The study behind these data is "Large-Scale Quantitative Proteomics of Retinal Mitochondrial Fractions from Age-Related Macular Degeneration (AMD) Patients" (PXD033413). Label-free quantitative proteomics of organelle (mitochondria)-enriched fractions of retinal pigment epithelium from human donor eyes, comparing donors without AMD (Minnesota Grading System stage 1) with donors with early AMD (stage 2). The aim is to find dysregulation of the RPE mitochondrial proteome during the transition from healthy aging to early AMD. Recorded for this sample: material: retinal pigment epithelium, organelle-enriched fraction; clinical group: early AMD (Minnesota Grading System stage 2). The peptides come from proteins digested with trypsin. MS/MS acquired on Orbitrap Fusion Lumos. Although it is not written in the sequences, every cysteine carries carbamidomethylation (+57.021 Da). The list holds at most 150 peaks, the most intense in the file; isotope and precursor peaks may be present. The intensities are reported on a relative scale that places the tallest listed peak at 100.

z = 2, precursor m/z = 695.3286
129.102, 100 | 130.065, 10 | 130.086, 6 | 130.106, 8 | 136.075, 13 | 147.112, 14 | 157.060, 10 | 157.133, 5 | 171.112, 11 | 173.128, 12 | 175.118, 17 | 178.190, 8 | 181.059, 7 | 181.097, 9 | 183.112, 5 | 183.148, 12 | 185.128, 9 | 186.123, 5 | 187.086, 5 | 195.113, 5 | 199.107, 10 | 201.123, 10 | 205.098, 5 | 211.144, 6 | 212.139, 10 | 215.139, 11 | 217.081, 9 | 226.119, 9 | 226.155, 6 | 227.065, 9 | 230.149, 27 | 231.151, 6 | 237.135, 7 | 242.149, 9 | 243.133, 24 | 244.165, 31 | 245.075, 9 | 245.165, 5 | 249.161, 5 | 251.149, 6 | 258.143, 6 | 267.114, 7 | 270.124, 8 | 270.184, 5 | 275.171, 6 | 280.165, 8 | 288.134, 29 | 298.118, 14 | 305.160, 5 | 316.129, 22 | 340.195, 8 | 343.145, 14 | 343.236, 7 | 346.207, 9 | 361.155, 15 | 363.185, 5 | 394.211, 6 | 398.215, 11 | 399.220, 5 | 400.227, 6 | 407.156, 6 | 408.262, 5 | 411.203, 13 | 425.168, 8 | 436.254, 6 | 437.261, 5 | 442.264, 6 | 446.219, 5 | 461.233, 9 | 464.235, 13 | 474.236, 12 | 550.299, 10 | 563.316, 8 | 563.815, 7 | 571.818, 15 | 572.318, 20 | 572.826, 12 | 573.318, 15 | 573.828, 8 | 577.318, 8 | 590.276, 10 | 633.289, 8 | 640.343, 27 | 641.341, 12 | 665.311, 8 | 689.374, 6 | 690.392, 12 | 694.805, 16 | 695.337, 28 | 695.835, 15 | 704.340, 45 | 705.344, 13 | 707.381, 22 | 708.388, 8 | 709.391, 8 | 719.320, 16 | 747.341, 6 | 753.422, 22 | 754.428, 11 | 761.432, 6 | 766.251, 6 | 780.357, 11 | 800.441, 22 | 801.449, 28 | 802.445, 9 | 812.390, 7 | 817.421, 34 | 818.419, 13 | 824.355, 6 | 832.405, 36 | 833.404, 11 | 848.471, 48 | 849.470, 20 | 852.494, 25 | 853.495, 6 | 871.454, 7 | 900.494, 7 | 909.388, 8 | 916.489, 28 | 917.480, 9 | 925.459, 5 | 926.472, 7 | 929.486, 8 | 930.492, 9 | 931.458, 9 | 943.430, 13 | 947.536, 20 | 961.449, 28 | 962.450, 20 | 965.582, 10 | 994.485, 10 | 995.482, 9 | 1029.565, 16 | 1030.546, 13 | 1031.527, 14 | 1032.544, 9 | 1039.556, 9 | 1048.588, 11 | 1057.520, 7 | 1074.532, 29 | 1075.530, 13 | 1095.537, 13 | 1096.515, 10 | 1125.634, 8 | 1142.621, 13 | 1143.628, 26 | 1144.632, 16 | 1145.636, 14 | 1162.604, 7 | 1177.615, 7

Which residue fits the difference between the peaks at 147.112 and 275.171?
Observed 128.059, residue mass 128.059, matched to glutamine (Q).

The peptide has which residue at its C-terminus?
Lysine, written K.

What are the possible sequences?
{"EWLELEEDAQK": "99%"}

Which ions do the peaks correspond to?
y1-H2O (129.102) | y1-NH3 (130.086) | y1-H2O isotope (130.106) | y1 (147.112) | y2-NH3 (258.143) | y2 (275.171) | a2 (288.134) | b2-H2O (298.118) | b2 (316.129) | y3 (346.207) | b3-H2O (411.203) | y4 (461.233) | y5 (590.276) | y6 (719.320) | y7 (832.405) | y7 isotope (833.404) | y8-H2O (943.430) | y8 (961.449) | y8 isotope (962.450) | y9 (1074.532) | y9 isotope (1075.530)

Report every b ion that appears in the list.
b2.

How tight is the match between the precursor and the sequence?
The calculated m/z is 695.3303, so the error is -2.4 ppm.

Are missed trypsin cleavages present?
It has none.

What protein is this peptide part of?
Striatin-interacting protein 2 (STRIP2, Q9ULQ0), residues 96 to 106.